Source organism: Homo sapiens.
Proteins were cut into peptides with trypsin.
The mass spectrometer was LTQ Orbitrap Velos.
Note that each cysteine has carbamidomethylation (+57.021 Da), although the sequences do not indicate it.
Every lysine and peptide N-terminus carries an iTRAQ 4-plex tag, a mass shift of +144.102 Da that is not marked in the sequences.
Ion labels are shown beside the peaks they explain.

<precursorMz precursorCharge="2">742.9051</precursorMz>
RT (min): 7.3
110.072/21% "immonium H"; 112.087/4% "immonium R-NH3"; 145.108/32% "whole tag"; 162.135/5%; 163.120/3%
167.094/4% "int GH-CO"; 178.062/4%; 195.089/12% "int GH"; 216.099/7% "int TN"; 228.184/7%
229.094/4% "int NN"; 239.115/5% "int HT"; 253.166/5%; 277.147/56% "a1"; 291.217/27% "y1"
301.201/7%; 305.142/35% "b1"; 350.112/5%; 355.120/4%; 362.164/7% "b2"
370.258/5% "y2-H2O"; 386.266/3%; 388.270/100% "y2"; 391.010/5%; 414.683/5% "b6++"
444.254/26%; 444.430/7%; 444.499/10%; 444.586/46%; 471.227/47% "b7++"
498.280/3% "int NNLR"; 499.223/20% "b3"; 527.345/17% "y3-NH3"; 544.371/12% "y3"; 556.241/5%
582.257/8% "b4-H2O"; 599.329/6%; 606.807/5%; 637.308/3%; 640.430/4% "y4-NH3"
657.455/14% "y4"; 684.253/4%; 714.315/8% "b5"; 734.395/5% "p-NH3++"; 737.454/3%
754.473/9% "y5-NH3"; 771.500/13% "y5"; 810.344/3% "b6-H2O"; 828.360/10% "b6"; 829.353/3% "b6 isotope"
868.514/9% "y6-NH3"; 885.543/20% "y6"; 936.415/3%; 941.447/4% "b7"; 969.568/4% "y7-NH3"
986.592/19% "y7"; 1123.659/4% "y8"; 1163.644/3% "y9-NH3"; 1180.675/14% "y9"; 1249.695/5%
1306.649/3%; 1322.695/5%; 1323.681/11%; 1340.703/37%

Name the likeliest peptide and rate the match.
CGHTNNLRPK - confident, 99%

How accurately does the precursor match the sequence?
m/z (calc) = 742.9034; error = +2.4 ppm.

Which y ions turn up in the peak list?
y1, y2, y3, y4, y5, y6, y7, y8 and y9.

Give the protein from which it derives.
Ubiquitin-ribosomal protein eL40 fusion protein (UBA52, P62987), residues 115 to 124.